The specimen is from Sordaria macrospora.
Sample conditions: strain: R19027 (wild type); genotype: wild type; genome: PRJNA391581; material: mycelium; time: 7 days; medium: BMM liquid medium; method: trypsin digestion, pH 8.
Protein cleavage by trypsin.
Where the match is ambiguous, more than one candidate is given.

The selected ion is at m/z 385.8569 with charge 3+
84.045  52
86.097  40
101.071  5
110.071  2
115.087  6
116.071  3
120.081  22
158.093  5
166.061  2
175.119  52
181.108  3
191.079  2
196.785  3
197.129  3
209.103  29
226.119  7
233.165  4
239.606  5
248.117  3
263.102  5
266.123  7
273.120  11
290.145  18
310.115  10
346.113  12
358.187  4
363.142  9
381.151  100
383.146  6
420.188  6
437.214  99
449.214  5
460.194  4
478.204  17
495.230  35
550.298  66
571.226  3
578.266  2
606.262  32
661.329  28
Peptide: AHGDPQLFDR 99%
Mods: none
Chemical formula: C50H74N16O16
Monoisotopic mass: 1154.5469 Da
Mass error: +1.7 ppm
Matched intensity: 88%
Backbone bonds with an ion: 8 of 9
Taxon: Sordaria macrospora
What each peak is: 84.045 imm(Q-NH3) | 86.097 imm(L/I) | 101.071 imm(Q) | 110.071 imm(H) | 120.081 imm(F) | 158.093 y1-NH3 | 175.119 y1 | 181.108 a2 | 191.079 b4^2 | 209.103 b2 | 226.119 PQ internal | 239.606 b5^2 | 248.117 b3-H2O | 263.102 FD internal | 266.123 b3 | 273.120 y2-NH3 | 290.145 y2 | 310.115 HGD internal | 363.142 b4-H2O | 381.151 b4 | 420.188 y3-NH3 | 437.214 y3 | 460.194 b5-H2O | 478.204 b5 | 550.298 y4 | 578.266 a6 | 606.262 b6 | 661.329 y5-NH3